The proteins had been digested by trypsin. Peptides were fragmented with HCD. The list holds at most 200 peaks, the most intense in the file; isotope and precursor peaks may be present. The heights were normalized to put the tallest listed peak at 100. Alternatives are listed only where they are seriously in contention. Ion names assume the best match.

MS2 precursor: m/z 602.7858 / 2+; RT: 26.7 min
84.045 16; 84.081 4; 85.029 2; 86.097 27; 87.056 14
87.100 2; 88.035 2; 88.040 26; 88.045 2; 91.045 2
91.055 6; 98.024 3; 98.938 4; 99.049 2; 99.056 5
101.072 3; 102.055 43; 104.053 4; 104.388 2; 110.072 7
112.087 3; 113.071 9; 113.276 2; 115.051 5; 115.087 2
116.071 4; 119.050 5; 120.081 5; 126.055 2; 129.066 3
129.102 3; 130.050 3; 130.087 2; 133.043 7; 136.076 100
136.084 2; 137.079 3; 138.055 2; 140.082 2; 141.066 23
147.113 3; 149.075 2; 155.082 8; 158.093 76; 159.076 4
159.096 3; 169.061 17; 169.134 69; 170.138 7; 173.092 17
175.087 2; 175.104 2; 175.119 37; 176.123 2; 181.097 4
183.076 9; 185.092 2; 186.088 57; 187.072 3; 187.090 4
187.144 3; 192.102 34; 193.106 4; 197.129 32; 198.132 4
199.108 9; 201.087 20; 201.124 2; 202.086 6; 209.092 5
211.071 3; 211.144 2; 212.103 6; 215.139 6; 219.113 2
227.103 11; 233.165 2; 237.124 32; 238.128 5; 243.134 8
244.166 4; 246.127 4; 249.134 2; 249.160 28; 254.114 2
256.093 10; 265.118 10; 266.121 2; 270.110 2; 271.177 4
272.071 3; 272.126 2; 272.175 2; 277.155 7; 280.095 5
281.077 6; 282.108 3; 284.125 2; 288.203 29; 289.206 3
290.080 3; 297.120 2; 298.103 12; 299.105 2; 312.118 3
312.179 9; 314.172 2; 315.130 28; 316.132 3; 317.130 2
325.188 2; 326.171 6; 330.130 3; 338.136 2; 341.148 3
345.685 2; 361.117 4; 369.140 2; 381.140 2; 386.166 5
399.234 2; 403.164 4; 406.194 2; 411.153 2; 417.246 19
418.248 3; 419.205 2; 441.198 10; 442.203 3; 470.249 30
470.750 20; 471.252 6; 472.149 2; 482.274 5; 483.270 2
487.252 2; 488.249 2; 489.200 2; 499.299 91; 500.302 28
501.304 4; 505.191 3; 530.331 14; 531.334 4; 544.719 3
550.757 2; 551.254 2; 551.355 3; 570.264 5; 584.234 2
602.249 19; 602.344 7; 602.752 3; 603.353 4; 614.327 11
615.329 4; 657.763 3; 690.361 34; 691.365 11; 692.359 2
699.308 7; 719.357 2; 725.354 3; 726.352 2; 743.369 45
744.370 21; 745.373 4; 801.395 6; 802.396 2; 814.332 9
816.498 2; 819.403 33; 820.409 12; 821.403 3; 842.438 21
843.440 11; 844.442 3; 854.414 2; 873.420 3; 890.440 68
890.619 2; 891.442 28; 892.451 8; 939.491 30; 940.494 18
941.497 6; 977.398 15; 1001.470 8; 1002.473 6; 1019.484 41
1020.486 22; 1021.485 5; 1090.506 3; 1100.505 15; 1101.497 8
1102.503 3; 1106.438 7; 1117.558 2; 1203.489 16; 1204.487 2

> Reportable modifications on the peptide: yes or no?
Yes. On the peptide: carbamidomethylation on C6.

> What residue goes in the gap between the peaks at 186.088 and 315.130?
The gap amounts to 129.042; the matching residue is glutamate (E) at residue mass 129.043.

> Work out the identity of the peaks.
ion	m/z
y1	175.119
y2	288.203
y3	417.246
y4	530.331
y5	690.361
y5++	345.685
y6	819.403
y7	890.440
y8	1019.484
b2	186.088
b3	315.130
b4	386.166
y2-NH3	271.177
y3-H2O	399.234
y6-H2O	801.395
y7-NH3	873.420
y8-H2O	1001.470
b2-NH3	169.061
b3-H2O	297.120
b3-NH3	298.103
b4-NH3	369.140
a1	87.056
a2	158.093
int. AEA-H2O	254.114
int. AEA	272.126
int. EAE-H2O	312.118
int. EAE	330.130
int. AEC[+57.0215]	361.117
int. EC[+57.0215]I	403.164
imm E-H2O	84.045
imm L/I	86.097
imm E	102.055
imm R-NH3	112.087
imm C(cam)	133.043
imm L/I isotope	87.100
a2 isotope	159.096
y1 isotope	176.123
b2 isotope	187.090
y2 isotope	289.206
b3-NH3 isotope	299.105
b3 isotope	316.132
y3 isotope	418.248
y4 isotope	531.334
y5 isotope	691.365
y6-H2O isotope	802.396
y6 isotope	820.409
y7 isotope	891.442
y7 2nd isotope	892.451
y8-H2O isotope	1002.473
y8 isotope	1020.486
y8 2nd isotope	1021.485

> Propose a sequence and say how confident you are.
1. NAEAEC[+57.0215]IELR [high, 99%]
Another precursor seems to contribute: YLEAEPEYDEEEHR/3 at m/z 603.59, with b2 277.155, y2 312.179, y4 570.264, y5 699.308, y6 814.332, y7 977.398, y8 1106.438, y9 1203.489